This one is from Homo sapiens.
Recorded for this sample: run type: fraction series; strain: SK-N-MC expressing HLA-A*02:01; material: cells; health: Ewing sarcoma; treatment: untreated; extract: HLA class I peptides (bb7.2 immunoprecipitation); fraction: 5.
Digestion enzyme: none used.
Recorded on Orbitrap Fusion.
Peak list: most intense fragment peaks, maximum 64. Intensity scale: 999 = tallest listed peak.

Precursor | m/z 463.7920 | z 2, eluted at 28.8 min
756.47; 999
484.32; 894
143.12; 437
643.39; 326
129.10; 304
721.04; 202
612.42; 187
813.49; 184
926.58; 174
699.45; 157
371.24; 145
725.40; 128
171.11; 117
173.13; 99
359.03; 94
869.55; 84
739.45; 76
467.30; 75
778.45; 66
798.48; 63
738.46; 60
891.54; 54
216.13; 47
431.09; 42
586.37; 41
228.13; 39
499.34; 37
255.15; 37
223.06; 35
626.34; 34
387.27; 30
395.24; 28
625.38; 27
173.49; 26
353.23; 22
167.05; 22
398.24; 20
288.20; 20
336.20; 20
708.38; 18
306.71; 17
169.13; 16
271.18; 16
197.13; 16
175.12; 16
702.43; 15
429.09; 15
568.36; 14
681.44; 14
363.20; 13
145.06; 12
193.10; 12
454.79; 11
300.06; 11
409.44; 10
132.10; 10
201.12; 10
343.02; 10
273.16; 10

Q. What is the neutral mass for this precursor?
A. Taking the proton mass 1.00728 off the m/z and then multiplying by 2 gives 925.569 Da.

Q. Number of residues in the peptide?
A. 9 residues.

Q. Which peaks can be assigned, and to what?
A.
- y1+ +L, 132.10
- y2+ +R, 288.20
- y3+ +V, 387.27
- y4+ +P, 484.32
- y5+ +K, 612.42
- y5++, 306.71
- y6+ +S, 699.45
- y7+ +G, 756.47
- y8+ +L, 869.55
- b2+ +GL, 171.11
- b3+ +G, 228.13
- b8++, 398.24
- y2-NH3+, 271.18
- y4-NH3+, 467.30
- y6-H2O+, 681.44
- y7-H2O+, 738.46
- y7-NH3+, 739.45
- b8-NH3+, 778.45
- a2+, 143.12
- p-H2O++, 454.79
- p+, 926.58
- int GS, 145.06
- int PV-CO, 169.13
- int PV, 197.13
- int SK, 216.13
- int GSK-H2O, 255.15
- int GSK, 273.16
- int PVR, 353.23

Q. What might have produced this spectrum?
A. GLGSKPVRL
Reliability: very strong, 99%

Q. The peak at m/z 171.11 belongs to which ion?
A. m/z 171.11 corresponds to b2+, i.e. the first 2 residues (GL), charge 1+.

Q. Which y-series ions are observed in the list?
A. y1, y2, y3, y4, y5, y6, y7 and y8.

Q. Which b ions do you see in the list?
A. b2, b3 and b8.